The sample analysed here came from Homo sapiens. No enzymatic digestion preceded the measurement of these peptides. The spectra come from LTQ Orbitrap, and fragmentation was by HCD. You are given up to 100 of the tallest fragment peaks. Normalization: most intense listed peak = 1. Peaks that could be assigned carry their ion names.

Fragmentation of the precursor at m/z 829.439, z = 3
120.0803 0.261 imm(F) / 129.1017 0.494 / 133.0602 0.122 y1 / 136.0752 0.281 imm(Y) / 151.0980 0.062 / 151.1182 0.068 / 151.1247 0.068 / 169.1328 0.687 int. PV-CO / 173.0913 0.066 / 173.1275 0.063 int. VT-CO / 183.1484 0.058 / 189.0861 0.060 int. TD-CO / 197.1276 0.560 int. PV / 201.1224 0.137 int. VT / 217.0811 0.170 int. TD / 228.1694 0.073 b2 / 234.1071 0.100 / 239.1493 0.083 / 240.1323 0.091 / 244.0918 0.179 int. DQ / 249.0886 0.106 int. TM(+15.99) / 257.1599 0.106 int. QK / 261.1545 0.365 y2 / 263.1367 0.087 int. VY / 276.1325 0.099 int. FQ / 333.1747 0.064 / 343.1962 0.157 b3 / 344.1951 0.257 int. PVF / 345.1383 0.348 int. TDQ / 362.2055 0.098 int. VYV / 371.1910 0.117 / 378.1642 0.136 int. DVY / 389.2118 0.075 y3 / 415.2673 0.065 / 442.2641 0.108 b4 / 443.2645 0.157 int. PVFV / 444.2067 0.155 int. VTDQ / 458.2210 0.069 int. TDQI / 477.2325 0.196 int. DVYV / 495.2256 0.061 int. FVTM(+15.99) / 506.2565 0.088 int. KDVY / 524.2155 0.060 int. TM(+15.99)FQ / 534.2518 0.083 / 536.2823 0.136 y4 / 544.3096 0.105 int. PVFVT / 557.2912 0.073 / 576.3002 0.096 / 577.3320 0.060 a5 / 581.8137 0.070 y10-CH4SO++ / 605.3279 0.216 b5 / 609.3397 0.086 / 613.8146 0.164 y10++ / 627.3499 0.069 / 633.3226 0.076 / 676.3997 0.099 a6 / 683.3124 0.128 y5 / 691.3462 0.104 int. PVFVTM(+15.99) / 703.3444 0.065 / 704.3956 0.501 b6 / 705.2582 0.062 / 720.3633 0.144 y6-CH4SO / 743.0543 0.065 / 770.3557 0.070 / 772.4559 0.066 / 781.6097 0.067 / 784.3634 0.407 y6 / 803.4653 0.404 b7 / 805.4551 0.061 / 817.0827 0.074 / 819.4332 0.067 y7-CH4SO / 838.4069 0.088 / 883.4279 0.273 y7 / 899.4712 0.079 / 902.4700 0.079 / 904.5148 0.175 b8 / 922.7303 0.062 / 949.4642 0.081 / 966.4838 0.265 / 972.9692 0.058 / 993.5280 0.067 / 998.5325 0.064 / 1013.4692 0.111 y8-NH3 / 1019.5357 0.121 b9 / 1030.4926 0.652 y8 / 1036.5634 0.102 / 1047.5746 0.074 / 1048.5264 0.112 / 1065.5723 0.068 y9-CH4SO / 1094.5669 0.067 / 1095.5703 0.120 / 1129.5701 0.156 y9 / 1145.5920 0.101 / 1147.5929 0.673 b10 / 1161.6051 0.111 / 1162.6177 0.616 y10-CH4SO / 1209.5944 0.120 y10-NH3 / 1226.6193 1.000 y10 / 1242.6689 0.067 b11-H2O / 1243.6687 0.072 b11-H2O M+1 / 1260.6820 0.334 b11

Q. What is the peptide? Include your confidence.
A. VKDVYVVTDQIPVFVTM(+15.99)FQKN [99%]

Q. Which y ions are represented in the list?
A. y1, y2, y3, y4, y5, y6, y7, y8, y9 and y10.